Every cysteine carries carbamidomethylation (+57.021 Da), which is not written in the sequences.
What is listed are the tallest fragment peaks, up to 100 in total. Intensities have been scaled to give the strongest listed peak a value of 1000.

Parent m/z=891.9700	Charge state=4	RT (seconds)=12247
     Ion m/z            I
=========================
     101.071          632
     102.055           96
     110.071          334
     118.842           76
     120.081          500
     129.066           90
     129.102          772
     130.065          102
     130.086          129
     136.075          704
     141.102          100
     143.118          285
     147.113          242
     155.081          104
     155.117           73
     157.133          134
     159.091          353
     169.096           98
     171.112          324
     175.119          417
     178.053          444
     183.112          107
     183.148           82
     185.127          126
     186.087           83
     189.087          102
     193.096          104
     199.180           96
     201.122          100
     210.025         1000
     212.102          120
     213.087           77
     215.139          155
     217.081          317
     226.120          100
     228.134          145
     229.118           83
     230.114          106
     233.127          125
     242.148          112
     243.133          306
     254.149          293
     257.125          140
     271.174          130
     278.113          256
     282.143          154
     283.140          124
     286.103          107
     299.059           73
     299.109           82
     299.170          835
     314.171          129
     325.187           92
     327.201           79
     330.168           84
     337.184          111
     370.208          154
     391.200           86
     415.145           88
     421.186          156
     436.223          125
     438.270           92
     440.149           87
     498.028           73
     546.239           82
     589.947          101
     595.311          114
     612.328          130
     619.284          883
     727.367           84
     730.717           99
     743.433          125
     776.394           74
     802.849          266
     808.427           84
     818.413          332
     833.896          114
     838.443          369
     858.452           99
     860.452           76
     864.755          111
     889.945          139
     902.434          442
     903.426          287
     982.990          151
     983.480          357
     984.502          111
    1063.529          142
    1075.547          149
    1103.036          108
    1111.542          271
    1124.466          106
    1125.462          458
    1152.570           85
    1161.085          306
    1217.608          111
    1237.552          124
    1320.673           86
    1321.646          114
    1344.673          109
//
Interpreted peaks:
y1	147.113
y4	421.186
y6	619.284
y9	902.434
y15^2	776.394
y17^2	889.945
y18^2	982.990
y21^2	1111.542
y22^2	1161.085
b2	171.112
b3	299.170
b4	370.208
b6	612.328
y1-18	129.102
y1-17	130.086
y21-17^2	1103.036
y22-17^2	1152.570
b3-17	282.143
b6-17	595.311
b10-18	984.502
a2	143.118
a3	271.174
internal-GQA	257.125
internal-GYG	278.113
internal-ALE	314.171
Q immonium	101.071
E immonium	102.055
H immonium	110.071
Y immonium	136.075
W immonium	159.091
Peptide: LGQALELGYGLQVGTVWINAHGLRDPSVPTGGCK via the M+1 peak (fairly confident)
PTMs: only the fixed ones; Elemental formula: C158H251N45O47S; Matched intensity: 44%; Bond coverage: 13 of 33; Taxon: Homo sapiens; Neutral mass: 3563.851 Da (M+1 peak); Residues the ladder does not order: L1-G2, L5-E6, L7-Q12, G14-V16, I18-N19, A20-D25, P26-V28, P29-T30, G31-C33

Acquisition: organism=Homo sapiens. Cytoplasmic protein fraction of PBMCs, tryptic digestion, shotgun LC-MS/MS on a Q Exactive. The sample: material: peripheral blood mononuclear cells; treatment: inflammatory stimulation; extract: cytoplasmic protein fraction; method: Q Exactive, shotgun LC-MS/MS. Protein digestion was performed with trypsin. Ion dissociation was performed by HCD.